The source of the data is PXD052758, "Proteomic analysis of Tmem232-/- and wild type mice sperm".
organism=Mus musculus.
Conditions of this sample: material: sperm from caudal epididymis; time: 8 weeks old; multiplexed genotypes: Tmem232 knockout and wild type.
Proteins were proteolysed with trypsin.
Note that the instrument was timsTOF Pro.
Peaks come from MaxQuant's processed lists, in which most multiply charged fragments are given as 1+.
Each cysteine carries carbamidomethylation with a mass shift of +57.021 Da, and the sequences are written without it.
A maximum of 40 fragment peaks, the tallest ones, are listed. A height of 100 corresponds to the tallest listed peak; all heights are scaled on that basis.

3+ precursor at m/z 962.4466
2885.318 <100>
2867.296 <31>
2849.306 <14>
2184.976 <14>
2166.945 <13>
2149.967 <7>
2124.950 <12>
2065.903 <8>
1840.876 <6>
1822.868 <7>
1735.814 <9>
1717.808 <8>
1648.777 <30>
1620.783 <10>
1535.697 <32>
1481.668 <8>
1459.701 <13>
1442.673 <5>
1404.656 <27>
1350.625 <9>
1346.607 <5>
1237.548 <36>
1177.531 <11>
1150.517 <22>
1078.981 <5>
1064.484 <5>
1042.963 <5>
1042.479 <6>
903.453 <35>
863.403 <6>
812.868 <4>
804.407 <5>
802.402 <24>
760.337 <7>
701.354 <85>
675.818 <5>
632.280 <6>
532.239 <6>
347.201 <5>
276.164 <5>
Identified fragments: {"276.164": "y2", "347.201": "y3", "532.239": "y9 2+", "675.818": "y12 2+", "701.354": "y6", "802.402": "y7", "863.403": "b8", "903.453": "y8", "1042.479": "b20 2+", "1150.517": "y10", "1177.531": "b12", "1237.548": "y11", "1350.625": "y12", "1404.656": "b14", "1481.668": "y13", "1535.697": "b15", "1620.783": "a16", "1648.777": "b16", "1717.808": "b17-H2O", "1735.814": "b17", "1822.868": "b18", "2065.903": "b20-H2O", "2166.945": "b21-H2O", "2184.976": "b21", "2885.318": "precursor"}
Sequence: SSKPGCFVAGADINMLSSCTTPQEATR
Estimated probability: 90%
Other contenders: nothing close
Error: +0.9 ppm
Backbone bonds with an ion: 12 of 26
Source protein: Trifunctional enzyme subunit alpha, mitochondrial (Hadha, Q8BMS1)
Location: 92-118
Protein's organism: Mus musculus
Observed mass: 2884.318 Da
Cleavage: one end was not made by the enzyme